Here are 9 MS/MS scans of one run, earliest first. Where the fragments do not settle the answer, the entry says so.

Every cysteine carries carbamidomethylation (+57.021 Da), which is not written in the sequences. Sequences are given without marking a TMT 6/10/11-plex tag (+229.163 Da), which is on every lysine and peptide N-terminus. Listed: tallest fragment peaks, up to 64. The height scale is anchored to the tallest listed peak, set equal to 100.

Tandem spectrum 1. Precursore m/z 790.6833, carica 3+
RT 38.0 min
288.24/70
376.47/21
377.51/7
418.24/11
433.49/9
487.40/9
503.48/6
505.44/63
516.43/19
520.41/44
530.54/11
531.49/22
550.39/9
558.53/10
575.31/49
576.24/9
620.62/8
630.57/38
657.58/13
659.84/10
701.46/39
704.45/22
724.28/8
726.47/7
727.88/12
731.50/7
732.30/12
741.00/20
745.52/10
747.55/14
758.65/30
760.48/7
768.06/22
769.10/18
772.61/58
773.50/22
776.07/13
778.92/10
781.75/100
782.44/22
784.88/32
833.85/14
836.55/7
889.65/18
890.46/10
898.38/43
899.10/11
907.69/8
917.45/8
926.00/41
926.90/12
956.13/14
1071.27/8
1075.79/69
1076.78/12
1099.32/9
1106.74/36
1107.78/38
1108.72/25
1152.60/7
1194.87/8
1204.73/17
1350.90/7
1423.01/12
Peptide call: TEDEGEYVCEASNDSGK with a sodium ion in place of a proton (+21.982 Da) (unlocalised) - 0.90
Fragment matches: b3++ (288.24), b3 (575.31), y3 (520.41), y14++ (898.38), b14++ (926.00), precursor-H2O+++ (784.88), b11++ (768.06), b4 (704.45), y1 (376.47), y11++ (741.00), y14-H2O++ or y7-H2O (889.65), y13++ (833.85), y15++ (956.13), b3 isotope (576.24), y2 (433.49), y7 (907.69), b8 (1152.60), y5-H2O (731.50), y6 (836.55), y1 isotope (377.51), y3-NH3 (503.48)

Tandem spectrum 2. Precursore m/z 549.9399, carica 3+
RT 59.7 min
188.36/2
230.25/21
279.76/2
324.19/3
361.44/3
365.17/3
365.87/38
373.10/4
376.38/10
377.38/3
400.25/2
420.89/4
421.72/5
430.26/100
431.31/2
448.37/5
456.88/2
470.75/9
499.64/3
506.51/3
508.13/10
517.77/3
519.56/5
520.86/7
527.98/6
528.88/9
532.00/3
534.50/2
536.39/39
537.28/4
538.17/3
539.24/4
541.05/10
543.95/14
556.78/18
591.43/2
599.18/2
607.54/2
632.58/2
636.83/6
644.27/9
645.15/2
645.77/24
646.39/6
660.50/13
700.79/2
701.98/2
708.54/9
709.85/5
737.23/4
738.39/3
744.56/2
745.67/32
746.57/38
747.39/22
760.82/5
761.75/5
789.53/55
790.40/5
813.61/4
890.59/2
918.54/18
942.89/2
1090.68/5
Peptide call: MSVIEEGDCK and a sodium ion in place of a proton (+21.982 Da), position not fixed by the fragments - 0.90
Fragment matches: y5++ (430.26), b5 (789.53), y2 (536.39), b8++ (556.78), precursor-H2O+++ (543.95), b4 (660.50), y1 (376.38), y4 (708.54), b6++ (470.75), y9++ (644.27), b9++ (636.83), b5 isotope (790.40), b2 (448.37), y2 isotope (537.28), b1 (361.44), y1 isotope (377.38)

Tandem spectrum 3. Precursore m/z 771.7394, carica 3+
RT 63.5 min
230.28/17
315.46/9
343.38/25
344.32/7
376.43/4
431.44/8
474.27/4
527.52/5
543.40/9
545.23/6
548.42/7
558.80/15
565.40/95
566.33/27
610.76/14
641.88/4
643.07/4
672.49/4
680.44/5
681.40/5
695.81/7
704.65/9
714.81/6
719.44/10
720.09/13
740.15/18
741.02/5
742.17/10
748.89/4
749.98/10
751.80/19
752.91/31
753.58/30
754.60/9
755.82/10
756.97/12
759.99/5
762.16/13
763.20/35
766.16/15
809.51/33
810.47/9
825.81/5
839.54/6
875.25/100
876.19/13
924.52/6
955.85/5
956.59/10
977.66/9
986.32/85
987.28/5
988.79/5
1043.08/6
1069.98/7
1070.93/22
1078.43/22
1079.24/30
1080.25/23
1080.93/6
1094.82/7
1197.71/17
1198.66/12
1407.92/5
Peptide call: LPAKPEVSSDEDVQYR and a sodium ion in place of a proton (+21.982 Da), position not fixed by the fragments - 0.90
Fragment matches: b12++ (875.25), y4 (565.40), y15++ (986.32), y6 (809.51), b10++ (752.91), y4 isotope (566.33), b1 (343.38), y10 (1197.71), precursor-H2O+++ (766.16), b6++ (558.80), y10 isotope (1198.66), y6 isotope (810.47), a1 (315.46), b9++ (695.81), y4-NH3 (548.42), y7 (924.52), b14++ (988.79), y5 (680.44)

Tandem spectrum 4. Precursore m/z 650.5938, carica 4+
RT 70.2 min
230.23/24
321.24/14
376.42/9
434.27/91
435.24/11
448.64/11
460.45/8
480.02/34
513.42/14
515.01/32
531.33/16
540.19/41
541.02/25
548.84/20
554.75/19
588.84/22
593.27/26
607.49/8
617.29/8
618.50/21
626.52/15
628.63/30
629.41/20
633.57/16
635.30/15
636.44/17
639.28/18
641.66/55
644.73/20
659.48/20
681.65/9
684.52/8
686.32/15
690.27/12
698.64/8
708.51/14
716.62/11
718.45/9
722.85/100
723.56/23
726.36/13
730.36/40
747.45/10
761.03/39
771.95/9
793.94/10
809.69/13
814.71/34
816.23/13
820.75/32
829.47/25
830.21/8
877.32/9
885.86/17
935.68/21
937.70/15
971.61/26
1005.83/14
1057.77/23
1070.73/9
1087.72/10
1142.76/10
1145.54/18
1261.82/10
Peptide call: unidentified

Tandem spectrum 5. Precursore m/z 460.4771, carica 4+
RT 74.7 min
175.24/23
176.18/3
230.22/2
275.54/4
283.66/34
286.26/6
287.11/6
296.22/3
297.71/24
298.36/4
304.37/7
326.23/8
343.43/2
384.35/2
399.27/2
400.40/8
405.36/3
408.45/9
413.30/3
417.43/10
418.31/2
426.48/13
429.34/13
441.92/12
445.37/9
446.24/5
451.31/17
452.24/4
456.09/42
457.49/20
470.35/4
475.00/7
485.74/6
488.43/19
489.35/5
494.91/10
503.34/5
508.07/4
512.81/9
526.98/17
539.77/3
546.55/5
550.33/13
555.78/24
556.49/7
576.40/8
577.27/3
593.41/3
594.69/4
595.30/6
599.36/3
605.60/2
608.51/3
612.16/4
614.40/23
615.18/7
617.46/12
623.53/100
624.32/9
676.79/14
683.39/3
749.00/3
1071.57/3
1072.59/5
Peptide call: no peptide assigned

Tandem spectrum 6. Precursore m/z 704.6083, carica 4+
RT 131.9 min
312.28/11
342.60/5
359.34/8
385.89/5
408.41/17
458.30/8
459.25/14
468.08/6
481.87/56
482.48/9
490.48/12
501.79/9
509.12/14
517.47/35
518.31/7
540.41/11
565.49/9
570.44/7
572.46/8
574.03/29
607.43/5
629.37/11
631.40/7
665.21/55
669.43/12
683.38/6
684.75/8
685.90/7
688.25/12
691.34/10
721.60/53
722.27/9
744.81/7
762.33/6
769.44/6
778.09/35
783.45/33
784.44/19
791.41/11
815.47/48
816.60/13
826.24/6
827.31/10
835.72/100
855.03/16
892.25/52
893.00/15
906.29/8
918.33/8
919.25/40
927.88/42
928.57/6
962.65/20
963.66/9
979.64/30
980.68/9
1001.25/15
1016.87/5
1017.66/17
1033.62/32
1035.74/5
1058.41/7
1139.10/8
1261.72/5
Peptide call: no reliable match

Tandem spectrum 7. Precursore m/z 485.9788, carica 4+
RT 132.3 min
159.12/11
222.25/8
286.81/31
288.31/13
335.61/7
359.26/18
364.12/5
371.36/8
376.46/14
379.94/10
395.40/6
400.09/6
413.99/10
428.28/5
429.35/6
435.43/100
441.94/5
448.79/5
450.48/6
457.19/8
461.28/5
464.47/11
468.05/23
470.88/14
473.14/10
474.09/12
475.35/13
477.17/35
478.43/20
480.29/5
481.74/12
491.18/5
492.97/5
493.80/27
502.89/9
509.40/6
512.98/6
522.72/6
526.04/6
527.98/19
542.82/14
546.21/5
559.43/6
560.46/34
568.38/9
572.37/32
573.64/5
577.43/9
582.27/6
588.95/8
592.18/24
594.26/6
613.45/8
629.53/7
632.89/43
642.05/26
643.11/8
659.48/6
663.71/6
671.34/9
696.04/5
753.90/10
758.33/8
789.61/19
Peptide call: ESNVEEEVWHFLR, carrying a calcium ion in place of two protons (+37.947 Da) at an undetermined site - 0.90
Fragment matches: y3 (435.43), y9-H2O++ (632.89), b3 (560.46), y4 (572.37), y6+++ or y4++ (286.81), y7++ (493.80), y9++ (642.05), b6++ (478.43), b1 (359.26), b7++ (542.82), y2 (288.31), precursor-H2O++++ (481.74), imm(W) (159.12), b10++ (753.90), y8-H2O++ (568.38), y8++ (577.43), b4 (659.48)

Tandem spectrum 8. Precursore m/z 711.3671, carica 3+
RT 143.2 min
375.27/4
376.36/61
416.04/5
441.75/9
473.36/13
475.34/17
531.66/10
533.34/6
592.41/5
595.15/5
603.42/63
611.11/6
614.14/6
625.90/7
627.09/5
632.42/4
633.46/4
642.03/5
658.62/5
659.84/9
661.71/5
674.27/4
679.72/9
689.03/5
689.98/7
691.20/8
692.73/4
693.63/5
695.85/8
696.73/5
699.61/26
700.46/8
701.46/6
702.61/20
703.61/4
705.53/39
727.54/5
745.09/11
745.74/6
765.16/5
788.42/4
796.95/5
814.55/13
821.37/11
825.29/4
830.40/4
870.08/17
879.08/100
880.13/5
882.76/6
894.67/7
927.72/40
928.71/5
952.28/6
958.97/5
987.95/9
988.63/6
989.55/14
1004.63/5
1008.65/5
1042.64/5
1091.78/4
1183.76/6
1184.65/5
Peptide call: DSVTLHWDLPLIDGGSR with a sodium ion in place of a proton (+21.982 Da) (unlocalised) - 0.90
Fragment matches: b13++ (879.08), b8++ (603.42), y4 (376.36), y9 (927.72), precursor-H2O+++ (705.53), b10-H2O++ or y7-H2O (699.61), b13-H2O++ (870.08), y8 (814.55), y5-H2O (473.36), b12++ (821.37), b3 (531.66), b6++ (441.75), b9++ (659.84), y11++ (625.90), y16++ (894.67), b5 (745.74), b6 (882.76), y9 isotope (928.71), b11++ (765.16), b5-H2O (727.54), b4 (632.42)

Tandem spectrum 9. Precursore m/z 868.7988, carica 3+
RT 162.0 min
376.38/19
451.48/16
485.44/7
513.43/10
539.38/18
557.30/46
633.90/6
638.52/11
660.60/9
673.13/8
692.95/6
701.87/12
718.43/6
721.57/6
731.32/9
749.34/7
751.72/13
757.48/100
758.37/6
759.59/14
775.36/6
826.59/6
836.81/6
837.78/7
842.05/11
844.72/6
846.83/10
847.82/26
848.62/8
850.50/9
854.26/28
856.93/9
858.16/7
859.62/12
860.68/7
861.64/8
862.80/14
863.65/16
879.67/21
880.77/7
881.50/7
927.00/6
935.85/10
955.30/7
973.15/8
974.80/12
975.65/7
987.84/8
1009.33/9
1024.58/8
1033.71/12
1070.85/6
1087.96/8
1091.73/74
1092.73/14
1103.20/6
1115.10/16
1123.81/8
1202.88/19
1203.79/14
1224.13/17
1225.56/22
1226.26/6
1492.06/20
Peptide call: GLLFVTNIDSSDPDQLVYK plus a sodium ion in place of a proton (+21.982 Da), site not determined - 0.90
Fragment matches: y7++ (557.30), y5 (879.67), b12 (1492.06), b9 (1202.88), y1 (376.38), y2 (539.38), b18++ (1115.10), b14++ (863.65), b5 or y11++ (759.59), b9 isotope (1203.79), y4 (751.72), y10++ (701.87), b17++ (1033.71), b7 (974.80), y3 (638.52), b3 (513.43), b4 (660.60), b8 (1087.96), y15++ (973.15), y5-H2O (861.64), b7 isotope (975.65), a3 (485.44), y5 isotope (880.77), b8-NH3 (1070.85), y10-H2O++ (692.95), y17++ (1103.20)

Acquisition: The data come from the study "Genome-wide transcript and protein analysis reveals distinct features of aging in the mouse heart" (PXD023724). Material from Mus musculus was analysed. Cross-sectional aging study of hearts from genetically diverse Diversity Outbred mice at 6, 12 and 18 months of age, combining transcriptome and TMT proteome data to find age-related changes and genetic loci modulating them. Ten mice of mixed age and sex were labelled per TMT 10-plex batch, and each batch was fractionated. Whole hearts lysed in SDS buffer, reduced/alkylated, methanol/chloroform precipitated, Lys-C/trypsin digested, TMT 10-plex labelled, basic reversed-phase fractionated into 24 fractions, LC-MS/MS on Orbitrap Fusion. Conditions of this sample: strain: Diversity Outbred; material: heart; mixed in run: 10 mice of ages 6, 12 and 18 months, both sexes. Enzymatic digestion was performed using trypsin. Instrument and fragmentation method: Orbitrap Fusion, CID. MS2 resolution: low (0.5 m/z tolerance).